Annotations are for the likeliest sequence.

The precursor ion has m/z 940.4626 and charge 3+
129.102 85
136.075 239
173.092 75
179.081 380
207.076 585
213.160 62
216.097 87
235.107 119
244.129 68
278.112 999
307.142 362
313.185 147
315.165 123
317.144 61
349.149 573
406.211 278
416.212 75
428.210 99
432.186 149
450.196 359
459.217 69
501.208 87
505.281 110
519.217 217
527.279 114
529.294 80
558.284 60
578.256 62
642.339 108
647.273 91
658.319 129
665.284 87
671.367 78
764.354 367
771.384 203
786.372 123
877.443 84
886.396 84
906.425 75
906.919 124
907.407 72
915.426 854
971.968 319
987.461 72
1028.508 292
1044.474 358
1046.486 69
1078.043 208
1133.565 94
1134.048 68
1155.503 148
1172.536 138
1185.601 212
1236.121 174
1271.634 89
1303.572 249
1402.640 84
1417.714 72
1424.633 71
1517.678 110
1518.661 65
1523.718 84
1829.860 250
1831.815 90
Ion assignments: [(307.142, "y(2) +C(+57.02)K"), (406.211, "y(3) +V"), (505.281, "y(4) +V"), (642.339, "y(5) +H"), (771.384, "y(6) +E"), (886.396, "y(7) +D"), (987.461, "y(8) +T"), (1044.474, "y(9) +G"), (1172.536, "y(10) +Q"), (1303.572, "y(11) +M"), (1402.640, "y(12) +V"), (1517.678, "y(13) +D"), (1829.860, "y(16) +PSK"), (915.426, "y(16)^2+"), (971.968, "y(17)^2+ +L"), (1028.508, "y(18)^2+ +L"), (1078.043, "y(19)^2+ +V"), (1185.601, "y(21)^2+ +SQ"), (1236.121, "y(22)^2+ +T"), (1271.634, "y(23)^2+ +A"), (207.076, "b(1) +(+43.01)-Y"), (278.112, "b(2) +A"), (349.149, "b(3) +A"), (450.196, "b(4) +T"), (665.284, "b(6) +SQ"), (764.354, "b(7) +V"), (877.443, "b(8) +L"), (1417.714, "b(13)"), (129.102, "y(1)-H2O"), (1155.503, "y(10)-NH3"), (578.256, "y(10)-NH3^2+"), (906.425, "y(16)-H2O^2+"), (906.919, "y(16)-NH3^2+"), (1133.565, "y(20)-NH3^2+"), (432.186, "b(4)-H2O"), (519.217, "b(5)-H2O"), (647.273, "b(6)-H2O"), (179.081, "a(1)"), (173.092, "int AT"), (213.160, "int VL"), (216.097, "int SQ"), (244.129, "int KD"), (313.185, "int PSK"), (315.165, "int SQV"), (317.144, "int TSQ"), (416.212, "int TSQV"), (428.210, "int PSKD"), (527.279, "int PSKDV"), (658.319, "int PSKDVM"), (136.075, "Y immonium")]
Ranking:
1. (+43.01)-YAATSQVLLPSKDVMQGTDEHVVC(+57.02)K	90%
Mods: carbamylation on the N-terminus and carbamidomethylation on C24; Monoisotopic mass: 2818.3630 Da; Error: +1.1 ppm; Matched intensity: 90%; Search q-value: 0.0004; Protein match: Immunoglobulin heavy constant mu (IGHM, P01871); Residues: 65-89; Measured neutral mass: 2818.366 Da

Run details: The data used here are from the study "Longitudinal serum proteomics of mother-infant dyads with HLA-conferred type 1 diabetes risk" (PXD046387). The sample derives from Homo sapiens. Serum diluted in 8 M urea, reduced (DTT), alkylated (IAA), trypsin digested, SepPak desalted; 500 ng on EASY-nLC 1200 with 40 cm C18 column, Q Exactive HF, data-dependent top-15 HCD. The sample: material: serum; clinical group: HLA-conferred type 1 diabetes risk; time: time of delivery. Proteolysis was carried out with trypsin. The spectra come from Q Exactive HF, and fragmentation was by HCD.